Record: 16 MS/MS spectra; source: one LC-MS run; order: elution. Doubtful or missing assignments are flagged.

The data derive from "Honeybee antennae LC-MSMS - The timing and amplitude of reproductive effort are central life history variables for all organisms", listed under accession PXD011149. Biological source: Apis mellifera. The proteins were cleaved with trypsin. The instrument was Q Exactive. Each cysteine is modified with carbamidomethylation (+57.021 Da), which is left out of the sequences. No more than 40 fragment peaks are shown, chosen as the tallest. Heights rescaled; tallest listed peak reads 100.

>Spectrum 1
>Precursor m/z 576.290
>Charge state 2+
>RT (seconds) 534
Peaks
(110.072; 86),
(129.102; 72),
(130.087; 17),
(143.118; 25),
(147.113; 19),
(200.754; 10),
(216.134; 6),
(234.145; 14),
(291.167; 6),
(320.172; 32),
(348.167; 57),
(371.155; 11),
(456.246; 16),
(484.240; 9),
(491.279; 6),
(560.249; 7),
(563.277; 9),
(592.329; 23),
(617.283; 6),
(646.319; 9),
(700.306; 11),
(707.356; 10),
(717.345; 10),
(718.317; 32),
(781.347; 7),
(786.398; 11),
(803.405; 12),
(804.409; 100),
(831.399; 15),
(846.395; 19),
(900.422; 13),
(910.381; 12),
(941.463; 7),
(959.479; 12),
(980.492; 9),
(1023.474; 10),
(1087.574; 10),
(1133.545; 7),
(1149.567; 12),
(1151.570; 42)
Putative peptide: Q(-17.03)VHPDTGISSK [fair, 75%]
Measured neutral mass: 1150.565 Da
Assignments:
147.11	y1
234.15	y2
491.28	y5
592.33	y6
707.36	y7
804.41	y8
941.46	y9
348.17	b3
560.25	b5
718.32	b7
831.40	b8
129.10	y1-18
130.09	y1-17
216.13	y2-18
786.40	y8-18
700.31	b7-18
900.42	b9-18
320.17	a3
803.41	a8
1151.57	precursor
371.16	PDTG internal
484.24	PDTGI internal
110.07	imm H

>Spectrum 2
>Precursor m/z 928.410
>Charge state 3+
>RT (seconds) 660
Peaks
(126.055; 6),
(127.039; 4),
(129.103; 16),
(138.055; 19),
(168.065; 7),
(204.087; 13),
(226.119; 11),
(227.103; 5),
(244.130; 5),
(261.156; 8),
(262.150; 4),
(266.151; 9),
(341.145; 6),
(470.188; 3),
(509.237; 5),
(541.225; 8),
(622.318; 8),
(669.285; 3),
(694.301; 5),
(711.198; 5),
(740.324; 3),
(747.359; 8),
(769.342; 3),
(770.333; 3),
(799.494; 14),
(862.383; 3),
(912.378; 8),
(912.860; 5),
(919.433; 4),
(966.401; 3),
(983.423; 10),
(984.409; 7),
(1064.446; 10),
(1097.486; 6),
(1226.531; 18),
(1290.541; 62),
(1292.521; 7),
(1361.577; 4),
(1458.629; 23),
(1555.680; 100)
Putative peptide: DKPDQEAQANEPPAPESDDKNDENK at M+2 [good, 90%]
Mods: none
Elemental formula: C112H173N33O50
Measured neutral mass: 2782.208 Da (M+2 peak)
Assignments:
261.16	y2
747.36	y6
862.38	y7
1064.45	y9
1290.54	y11
1361.58	y12
1458.63	y13
1555.68	y14
244.13	b2
1097.49	b10
1226.53	b11
129.10	y1-18
769.34	y14-18^2
226.12	b2-18
227.10	b2-17
966.40	b9-17
266.15	PPA internal
341.15	PDQ internal
470.19	PDQE internal
541.23	PDQEA internal
669.29	PDQEAQ internal

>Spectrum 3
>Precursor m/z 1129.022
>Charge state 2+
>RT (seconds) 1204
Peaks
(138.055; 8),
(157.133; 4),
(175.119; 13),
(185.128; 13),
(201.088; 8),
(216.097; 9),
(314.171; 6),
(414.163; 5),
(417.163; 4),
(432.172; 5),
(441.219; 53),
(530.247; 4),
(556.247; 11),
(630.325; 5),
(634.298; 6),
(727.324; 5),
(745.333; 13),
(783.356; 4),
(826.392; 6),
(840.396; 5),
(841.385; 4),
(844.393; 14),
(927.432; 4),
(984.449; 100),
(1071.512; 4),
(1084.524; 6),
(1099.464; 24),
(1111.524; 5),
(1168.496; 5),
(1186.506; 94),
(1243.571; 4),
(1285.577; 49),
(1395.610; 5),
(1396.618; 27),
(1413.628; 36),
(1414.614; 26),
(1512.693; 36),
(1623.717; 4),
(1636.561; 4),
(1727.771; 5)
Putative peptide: IAETDSQVQVSN(+0.98)GSGNIDHER [firm, 99%]
Mods: deamidation on N12
Elemental formula: C90H145N29O39
Measured neutral mass: 2256.029 Da
Assignments:
175.12	y1
441.22	y3
556.25	y4
840.40	y7
927.43	y8
984.45	y9
1099.46	y10
1186.51	y11
1285.58	y12
1413.63	y13
1512.69	y14
1727.77	y16
185.13	b2
314.17	b3
530.25	b5
745.33	b7
844.39	b8
1071.51	b10
1168.50	y11-18
1395.61	y13-18
1396.62	y13-17
1623.72	y15-17
727.32	b7-18
826.39	b8-18
157.13	a2
201.09	AE internal
216.10	SQ internal
417.16	AETD internal
432.17	TDSQ internal

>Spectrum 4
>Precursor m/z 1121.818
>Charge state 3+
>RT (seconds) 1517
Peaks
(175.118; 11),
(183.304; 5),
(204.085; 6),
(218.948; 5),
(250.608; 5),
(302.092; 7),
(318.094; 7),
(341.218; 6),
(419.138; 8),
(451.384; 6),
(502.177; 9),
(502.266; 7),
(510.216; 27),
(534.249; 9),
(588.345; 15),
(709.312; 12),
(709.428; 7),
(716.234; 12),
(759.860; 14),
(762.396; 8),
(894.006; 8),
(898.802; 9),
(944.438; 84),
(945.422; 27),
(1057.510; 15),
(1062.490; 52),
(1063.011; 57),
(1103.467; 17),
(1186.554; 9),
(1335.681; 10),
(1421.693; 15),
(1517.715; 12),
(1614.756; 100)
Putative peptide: SDDTTSTSAADDAPPGEEPPPHELPPTDEETR at M+2 [good, 90%]
Mods: none
Elemental formula: C138H209N37O61
Measured neutral mass: 3362.432 Da (M+2 peak)
Assignments:
175.12	y1
534.25	y4
1057.51	y9
1186.55	y10
1517.72	y13
1614.76	y14
1062.49	y19^2
318.09	b3
419.14	b4
502.18	b5-18
510.22	PPGEE internal

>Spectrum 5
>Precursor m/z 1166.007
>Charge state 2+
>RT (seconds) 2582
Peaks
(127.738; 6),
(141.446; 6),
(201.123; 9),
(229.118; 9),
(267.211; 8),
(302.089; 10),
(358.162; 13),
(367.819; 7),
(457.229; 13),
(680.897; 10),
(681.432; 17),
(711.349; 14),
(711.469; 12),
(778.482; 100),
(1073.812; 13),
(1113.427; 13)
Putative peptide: DIEVMCQDCDNGDPPPIVQK at M+1 [fair, 65%]; or DIEVMCQDCDN(+0.98)GDPPPIVQK [speculative, 25%]
Deamidation and a 13C precursor both add about 1 Da.
Measured neutral mass: 2329.999 Da (M+1 peak)
Assignments (first sequence):
681.43	y6
778.48	y7
229.12	b2
358.16	b3
457.23	b4
201.12	a2

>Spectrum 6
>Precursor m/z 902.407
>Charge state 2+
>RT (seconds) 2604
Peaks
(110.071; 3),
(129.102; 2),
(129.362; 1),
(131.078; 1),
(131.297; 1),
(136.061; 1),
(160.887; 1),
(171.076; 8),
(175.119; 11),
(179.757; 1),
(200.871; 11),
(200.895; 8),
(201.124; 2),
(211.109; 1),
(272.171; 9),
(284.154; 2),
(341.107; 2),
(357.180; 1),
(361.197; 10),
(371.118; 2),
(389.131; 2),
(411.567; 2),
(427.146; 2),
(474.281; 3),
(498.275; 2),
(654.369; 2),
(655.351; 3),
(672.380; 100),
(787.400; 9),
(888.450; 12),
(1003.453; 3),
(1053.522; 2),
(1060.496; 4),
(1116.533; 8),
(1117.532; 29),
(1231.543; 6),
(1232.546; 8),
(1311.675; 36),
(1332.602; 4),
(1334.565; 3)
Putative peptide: ADIGNTDGGN(+0.98)TDPTLWR [good, 95%]
Mods: deamidation on N10
Elemental formula: C75H114N22O30
Measured neutral mass: 1802.799 Da
Assignments:
175.12	y1
361.20	y2
474.28	y3
672.38	y5
787.40	y6
888.45	y7
1060.50	y9
1117.53	y10
1232.55	y11
357.18	b4
654.37	y5-18
655.35	y5-17
389.13	GN(+0.98)TD internal

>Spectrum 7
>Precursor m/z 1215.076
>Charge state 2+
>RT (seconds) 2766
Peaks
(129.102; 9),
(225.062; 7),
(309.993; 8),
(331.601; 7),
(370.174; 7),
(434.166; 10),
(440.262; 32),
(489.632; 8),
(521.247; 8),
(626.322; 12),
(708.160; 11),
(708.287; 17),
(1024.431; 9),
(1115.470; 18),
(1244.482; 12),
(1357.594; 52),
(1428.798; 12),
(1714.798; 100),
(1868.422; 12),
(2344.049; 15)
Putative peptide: INENDKPFLIECEAEGEPAPR at M+1 [good, 85%]
Mods: only the fixed ones
Elemental formula: C104H162N28O37S
Measured neutral mass: 2428.137 Da (M+1 peak)
Assignments:
440.26	y4
626.32	y6
1115.47	y10
1357.59	y12
1714.80	y15

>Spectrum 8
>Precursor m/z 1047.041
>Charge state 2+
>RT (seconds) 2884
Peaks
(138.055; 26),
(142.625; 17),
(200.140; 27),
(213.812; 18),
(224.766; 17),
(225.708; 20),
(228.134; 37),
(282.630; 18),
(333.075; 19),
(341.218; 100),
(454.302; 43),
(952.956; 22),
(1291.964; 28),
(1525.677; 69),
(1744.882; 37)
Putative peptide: NIILLPIGASDDGAHSQNEK at M+1 [tentative, 60%]
Measured neutral mass: 2092.067 Da (M+1 peak)
Assignments:
1525.68	y15
228.13	b2
341.22	b3
454.30	b4
200.14	a2

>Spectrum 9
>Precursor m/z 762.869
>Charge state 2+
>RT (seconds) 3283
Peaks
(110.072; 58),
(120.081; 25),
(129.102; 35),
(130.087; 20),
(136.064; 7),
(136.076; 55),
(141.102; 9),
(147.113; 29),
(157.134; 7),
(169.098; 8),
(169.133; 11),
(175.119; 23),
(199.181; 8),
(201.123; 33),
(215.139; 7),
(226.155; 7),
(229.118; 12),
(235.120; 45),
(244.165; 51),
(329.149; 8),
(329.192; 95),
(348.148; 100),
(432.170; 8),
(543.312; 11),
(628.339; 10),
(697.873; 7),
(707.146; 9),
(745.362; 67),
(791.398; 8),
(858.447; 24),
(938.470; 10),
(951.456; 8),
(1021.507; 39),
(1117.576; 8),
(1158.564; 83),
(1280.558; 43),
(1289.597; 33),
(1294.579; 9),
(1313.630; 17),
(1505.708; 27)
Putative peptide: HPMHYLPFGDGPR at M+1 [firm, 99%]
Mods: none
Elemental formula: C70H98N20O17S
Measured neutral mass: 1523.723 Da (M+1 peak)
Assignments:
175.12	y1
329.19	y3
745.36	y7
858.45	y8
1021.51	y9
1158.56	y10
1289.60	y11
235.12	b2
348.15	b3-18
432.17	MHY internal
110.07	imm H
120.08	imm F
136.08	imm Y

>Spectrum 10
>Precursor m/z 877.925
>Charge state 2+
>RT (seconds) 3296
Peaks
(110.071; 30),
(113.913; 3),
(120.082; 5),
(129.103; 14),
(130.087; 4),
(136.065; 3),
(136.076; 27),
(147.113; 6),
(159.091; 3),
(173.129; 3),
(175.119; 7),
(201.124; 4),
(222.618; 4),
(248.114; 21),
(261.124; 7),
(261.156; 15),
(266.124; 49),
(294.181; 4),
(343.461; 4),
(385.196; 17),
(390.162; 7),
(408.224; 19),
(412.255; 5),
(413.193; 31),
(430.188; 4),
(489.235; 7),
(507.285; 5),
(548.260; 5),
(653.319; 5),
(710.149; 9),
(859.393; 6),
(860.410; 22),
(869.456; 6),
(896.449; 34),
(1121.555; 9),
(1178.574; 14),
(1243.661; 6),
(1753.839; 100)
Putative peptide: GAHFYGPGAPYEVFGGK at M+1 [firm, 99%]
Mods: none
Elemental formula: C84H112N20O22
Measured neutral mass: 1753.835 Da (M+1 peak)
Assignments:
147.11	y1
261.16	y3
408.22	y4
507.29	y5
896.45	y8
1121.56	y11
1178.57	y12
266.12	b3
413.19	b4
129.10	y1-18
130.09	y1-17
248.11	b3-18
385.20	a4
1753.84	precursor
261.12	PY internal
390.16	PYE internal
489.24	PYEV internal
110.07	imm H
120.08	imm F
136.08	imm Y

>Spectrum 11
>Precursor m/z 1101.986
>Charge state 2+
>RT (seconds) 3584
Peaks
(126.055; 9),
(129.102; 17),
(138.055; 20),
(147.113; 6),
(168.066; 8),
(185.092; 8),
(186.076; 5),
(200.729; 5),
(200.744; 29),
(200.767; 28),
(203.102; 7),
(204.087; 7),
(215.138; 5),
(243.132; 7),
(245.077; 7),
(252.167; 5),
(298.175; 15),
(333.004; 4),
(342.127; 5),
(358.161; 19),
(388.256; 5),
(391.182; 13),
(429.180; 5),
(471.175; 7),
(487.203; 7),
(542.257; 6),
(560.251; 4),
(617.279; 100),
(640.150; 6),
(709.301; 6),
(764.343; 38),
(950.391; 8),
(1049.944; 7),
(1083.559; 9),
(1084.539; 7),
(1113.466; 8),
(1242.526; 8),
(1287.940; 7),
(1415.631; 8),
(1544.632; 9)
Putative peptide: TTIEDVEATEYGEFPEDEK at M+1 [good, 90%]
Mods: none
Elemental formula: C95H140N20O40
Measured neutral mass: 2201.957 Da (M+1 peak)
Assignments:
147.11	y1
391.18	y3
617.28	y5
764.34	y6
1113.47	y9
1242.53	y10
203.10	b2
560.25	b5
129.10	y1-18
185.09	b2-18
298.18	b3-18
215.14	TI internal
243.13	IE internal
245.08	ED internal
342.13	PED internal
358.16	IED internal
471.18	PEDE internal

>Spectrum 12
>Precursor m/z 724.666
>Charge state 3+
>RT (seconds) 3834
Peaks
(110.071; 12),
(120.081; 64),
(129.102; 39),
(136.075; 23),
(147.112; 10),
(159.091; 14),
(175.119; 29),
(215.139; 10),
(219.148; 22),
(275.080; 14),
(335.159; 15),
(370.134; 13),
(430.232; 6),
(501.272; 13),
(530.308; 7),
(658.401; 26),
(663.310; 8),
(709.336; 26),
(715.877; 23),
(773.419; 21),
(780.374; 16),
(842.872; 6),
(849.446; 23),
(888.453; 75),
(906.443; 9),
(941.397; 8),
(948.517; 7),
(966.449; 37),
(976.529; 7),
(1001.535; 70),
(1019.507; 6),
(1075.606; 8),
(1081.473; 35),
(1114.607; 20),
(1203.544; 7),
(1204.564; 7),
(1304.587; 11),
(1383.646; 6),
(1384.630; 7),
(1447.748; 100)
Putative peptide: DGNTVSVDSSKDWAWNFSR at M+1 [good, 90%]
Mods: none
Elemental formula: C94H135N27O33
Measured neutral mass: 2170.976 Da (M+1 peak)
Assignments:
175.12	y1
709.34	y5
780.37	y6
966.45	y7
1081.47	y8
1383.65	y11
842.87	y14^2
370.13	b4-18
120.08	imm F
159.09	imm W

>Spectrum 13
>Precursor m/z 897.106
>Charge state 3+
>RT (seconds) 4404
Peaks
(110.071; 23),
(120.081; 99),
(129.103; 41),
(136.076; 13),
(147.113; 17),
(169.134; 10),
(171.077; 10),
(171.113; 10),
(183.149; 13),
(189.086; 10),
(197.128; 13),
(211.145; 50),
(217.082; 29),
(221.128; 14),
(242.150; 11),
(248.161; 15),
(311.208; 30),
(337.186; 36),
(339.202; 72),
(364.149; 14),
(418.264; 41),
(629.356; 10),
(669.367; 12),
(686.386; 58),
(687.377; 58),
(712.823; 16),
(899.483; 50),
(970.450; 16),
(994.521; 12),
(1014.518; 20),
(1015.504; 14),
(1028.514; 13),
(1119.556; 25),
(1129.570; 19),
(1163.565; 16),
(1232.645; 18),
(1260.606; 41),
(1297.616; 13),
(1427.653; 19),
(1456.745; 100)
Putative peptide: TDFTTTFRPTAGMTFN(+0.98)GGVGPNGLTK [good, 90%]
Mods: deamidation on N16
Elemental formula: C118H181N31O39S
Measured neutral mass: 2688.296 Da
Assignments:
147.11	y1
248.16	y2
418.26	y4
629.36	y6
686.39	y7
899.48	y10
1014.52	y11
1163.57	y23^2
217.08	b2
364.15	b3
970.45	b8
1427.65	b13
129.10	y1-18
669.37	y7-17
189.09	a2
120.08	imm F

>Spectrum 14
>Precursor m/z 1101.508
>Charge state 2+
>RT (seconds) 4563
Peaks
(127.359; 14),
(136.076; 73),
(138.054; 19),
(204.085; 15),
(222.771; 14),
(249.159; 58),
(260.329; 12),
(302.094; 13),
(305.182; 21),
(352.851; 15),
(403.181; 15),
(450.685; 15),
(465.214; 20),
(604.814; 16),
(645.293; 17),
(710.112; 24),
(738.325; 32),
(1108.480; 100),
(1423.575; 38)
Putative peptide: YLSSLDVSNNPWSCLCGTK at M+1 [tentative, 60%]
Measured neutral mass: 2201.001 Da (M+1 peak)
Assignments:
305.18	y3
465.21	y4
738.33	y6
1108.48	y9
249.16	a2
403.18	SSLD internal
136.08	imm Y

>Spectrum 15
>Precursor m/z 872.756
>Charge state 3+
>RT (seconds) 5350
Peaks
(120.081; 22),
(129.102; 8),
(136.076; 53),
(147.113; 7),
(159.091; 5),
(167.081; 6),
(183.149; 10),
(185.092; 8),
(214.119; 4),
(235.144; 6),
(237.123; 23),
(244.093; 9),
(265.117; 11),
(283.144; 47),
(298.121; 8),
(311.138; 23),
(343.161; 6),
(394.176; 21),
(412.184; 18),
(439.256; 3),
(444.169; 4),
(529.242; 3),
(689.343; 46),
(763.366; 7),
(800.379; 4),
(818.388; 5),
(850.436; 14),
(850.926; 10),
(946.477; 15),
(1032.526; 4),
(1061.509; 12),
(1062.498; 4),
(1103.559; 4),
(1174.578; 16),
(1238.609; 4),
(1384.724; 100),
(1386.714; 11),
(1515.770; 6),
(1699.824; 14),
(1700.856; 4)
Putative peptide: YFTYVNEPSMPILDKEPCWVK [firm, 99%]
Mods: only the fixed ones
Elemental formula: C122H178N26O34S2
Measured neutral mass: 2615.246 Da
Assignments:
147.11	y1
689.34	y5
818.39	y6
946.48	y7
1061.51	y8
1174.58	y9
1384.72	y11
1515.77	y12
1699.82	y14
850.44	y14^2
311.14	b2
412.18	b3
129.10	y1-18
800.38	y6-18
394.18	b3-18
283.14	a2
167.08	PS-18 internal
185.09	PS internal
214.12	VN internal
237.12	TY-28 internal
244.09	NE internal
265.12	TY internal
343.16	VNE internal
439.26	PILD internal
444.17	PCW internal
120.08	imm F
136.08	imm Y
159.09	imm W

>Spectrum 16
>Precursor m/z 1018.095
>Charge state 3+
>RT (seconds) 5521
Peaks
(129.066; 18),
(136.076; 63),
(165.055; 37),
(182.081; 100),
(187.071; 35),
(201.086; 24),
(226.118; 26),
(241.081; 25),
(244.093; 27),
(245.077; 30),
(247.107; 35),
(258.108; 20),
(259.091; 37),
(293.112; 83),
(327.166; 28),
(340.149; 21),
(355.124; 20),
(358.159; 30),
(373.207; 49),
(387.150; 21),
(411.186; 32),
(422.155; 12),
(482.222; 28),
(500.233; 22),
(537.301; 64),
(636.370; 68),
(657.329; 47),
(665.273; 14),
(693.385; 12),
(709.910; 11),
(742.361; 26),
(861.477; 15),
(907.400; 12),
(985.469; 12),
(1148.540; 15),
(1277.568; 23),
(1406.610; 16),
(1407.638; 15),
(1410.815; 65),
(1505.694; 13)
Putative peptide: EDLAALEKDYEEVGM(+15.99)DSAEGEGEGAEEY at M+1 [good, 90%]
Mods: oxidation on M15
Elemental formula: C126H187N29O57S
Measured neutral mass: 3051.263 Da (M+1 peak)
Assignments:
182.08	y1
245.08	b2
358.16	b3
500.23	b5
742.36	b7
985.47	b9
1148.54	b10
1277.57	b11
1406.61	b12
1505.69	b13
293.11	y2-18
422.16	y3-18
340.15	b3-18
411.19	b4-18
482.22	b5-18
129.07	GA internal
187.07	EG internal
201.09	AE internal
241.08	EE-18 internal
244.09	GEG internal
258.11	AEG internal
259.09	EE internal
387.15	AEGE internal
136.08	imm Y